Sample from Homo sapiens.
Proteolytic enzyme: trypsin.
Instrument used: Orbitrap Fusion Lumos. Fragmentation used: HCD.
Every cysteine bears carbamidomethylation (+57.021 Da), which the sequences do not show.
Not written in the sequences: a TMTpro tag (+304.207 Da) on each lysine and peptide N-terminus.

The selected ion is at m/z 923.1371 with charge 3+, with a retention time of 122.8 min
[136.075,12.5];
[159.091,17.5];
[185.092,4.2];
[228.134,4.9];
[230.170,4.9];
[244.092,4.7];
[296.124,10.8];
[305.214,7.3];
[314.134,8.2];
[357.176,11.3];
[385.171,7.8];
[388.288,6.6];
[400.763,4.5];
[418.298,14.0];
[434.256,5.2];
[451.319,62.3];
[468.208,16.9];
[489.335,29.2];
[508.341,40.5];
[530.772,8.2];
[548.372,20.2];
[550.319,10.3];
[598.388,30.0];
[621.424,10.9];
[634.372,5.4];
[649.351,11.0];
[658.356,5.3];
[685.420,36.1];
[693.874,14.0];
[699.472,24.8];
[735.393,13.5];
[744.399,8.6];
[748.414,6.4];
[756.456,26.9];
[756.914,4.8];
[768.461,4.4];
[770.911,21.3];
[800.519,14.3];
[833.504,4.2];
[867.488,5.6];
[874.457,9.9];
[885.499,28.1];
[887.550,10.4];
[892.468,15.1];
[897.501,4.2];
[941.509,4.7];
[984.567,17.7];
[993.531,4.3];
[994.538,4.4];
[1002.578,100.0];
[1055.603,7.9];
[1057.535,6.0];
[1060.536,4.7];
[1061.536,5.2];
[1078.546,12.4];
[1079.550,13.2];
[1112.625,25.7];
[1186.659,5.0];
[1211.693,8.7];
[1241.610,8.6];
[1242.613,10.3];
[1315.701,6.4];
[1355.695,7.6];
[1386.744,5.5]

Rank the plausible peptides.
ETVNGSWYIQDLCEM(+15.99)LGK, 0.99

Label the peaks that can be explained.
{"Imm-Y": 136.075, "Imm-W": 159.091, "tag ion": 305.214, "internal-IQD": 357.176, "b1": 434.256, "y1": 451.319, "y2": 508.341, "y3": 621.424, "b3": 634.372, "b4": 748.414, "y4": 768.461, "y5-64": 833.504, "b6-18": 874.457, "b6": 892.468, "y5": 897.501, "y6-64": 993.531, "y6-64 isotope": 994.538, "y6": 1057.535, "b7-18": 1060.536, "b7-18 isotope": 1061.536, "b7": 1078.546, "b7 isotope": 1079.550, "b8": 1241.610, "b8 isotope": 1242.613}